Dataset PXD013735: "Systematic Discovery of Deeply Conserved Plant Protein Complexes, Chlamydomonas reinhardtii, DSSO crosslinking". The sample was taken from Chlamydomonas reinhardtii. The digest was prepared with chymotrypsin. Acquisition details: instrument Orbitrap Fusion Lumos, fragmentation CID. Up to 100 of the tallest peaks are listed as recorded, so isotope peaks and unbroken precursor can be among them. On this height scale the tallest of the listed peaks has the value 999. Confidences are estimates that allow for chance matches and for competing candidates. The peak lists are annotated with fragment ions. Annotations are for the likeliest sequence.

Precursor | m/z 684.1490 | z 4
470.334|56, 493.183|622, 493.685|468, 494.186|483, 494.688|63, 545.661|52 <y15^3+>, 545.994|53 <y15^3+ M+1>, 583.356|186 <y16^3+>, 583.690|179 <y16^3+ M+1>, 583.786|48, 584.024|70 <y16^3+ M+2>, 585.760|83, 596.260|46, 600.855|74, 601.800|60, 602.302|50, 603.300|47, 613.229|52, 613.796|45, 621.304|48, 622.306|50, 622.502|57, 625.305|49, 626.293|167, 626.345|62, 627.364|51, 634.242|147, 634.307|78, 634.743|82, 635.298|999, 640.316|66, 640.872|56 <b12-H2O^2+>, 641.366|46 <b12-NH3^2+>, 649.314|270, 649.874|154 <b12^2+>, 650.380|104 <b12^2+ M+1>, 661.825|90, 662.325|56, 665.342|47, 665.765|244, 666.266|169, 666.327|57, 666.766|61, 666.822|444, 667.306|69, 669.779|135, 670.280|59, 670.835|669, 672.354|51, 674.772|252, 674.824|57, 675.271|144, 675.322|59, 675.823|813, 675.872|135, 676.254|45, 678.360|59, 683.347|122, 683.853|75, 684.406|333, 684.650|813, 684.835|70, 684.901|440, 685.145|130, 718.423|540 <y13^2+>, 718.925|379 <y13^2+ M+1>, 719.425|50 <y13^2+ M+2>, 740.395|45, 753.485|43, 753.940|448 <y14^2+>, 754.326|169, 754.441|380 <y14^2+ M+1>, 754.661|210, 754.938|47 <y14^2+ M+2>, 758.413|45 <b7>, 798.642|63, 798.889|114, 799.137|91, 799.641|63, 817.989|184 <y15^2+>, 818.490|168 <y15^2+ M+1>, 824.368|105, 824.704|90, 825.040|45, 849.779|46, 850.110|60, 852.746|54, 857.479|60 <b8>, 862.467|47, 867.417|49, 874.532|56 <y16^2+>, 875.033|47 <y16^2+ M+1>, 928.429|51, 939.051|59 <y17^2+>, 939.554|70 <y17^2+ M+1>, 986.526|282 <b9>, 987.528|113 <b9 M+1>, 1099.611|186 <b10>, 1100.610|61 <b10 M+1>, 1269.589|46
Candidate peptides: {"TNVRSSLVEIKAPGIIARQSVREPL": "90%"}
PTMs: none | Formula: C119H209N37O36 | Monoisotopic mass: 2732.5661 Da | Error: +0.3 ppm | Intensity explained: 26% | Bonds covered: 6 of 24 | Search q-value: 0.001 | Observed mass: 2732.567 Da | Stretches of unproven order: T1-L7, P13-L25